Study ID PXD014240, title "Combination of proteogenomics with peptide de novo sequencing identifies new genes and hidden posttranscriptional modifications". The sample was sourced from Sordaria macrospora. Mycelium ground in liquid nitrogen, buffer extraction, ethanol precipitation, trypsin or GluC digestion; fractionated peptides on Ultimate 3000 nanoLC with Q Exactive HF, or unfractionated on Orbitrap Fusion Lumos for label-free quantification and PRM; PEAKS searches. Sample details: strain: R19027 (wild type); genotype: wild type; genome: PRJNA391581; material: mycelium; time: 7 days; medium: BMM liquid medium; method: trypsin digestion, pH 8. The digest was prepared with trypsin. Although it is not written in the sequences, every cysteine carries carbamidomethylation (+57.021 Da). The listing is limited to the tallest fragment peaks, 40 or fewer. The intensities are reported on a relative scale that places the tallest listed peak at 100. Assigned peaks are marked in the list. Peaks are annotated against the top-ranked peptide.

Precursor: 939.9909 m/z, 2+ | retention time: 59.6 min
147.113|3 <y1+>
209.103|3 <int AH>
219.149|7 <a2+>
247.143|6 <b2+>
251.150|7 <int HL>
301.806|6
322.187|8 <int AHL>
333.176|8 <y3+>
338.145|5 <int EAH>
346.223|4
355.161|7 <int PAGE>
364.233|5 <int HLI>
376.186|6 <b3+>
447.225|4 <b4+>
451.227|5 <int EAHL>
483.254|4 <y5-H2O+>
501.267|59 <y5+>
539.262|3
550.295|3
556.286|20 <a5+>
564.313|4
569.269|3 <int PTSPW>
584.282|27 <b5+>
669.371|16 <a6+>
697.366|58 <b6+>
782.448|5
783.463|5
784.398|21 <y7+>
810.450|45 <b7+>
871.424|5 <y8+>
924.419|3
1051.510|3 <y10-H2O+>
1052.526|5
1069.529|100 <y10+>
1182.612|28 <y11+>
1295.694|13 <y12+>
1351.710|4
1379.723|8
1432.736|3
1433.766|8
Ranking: {"FVEAHLIPTSPWPAGEK": 0.99}
Modifications: none | Chemical formula: C89H131N21O24 | Share of listed intensity explained: 89% | Species: Sordaria macrospora | Residues the ladder does not order: F1-V2, P8-T9, P11-W12, P13-A14, G15-E16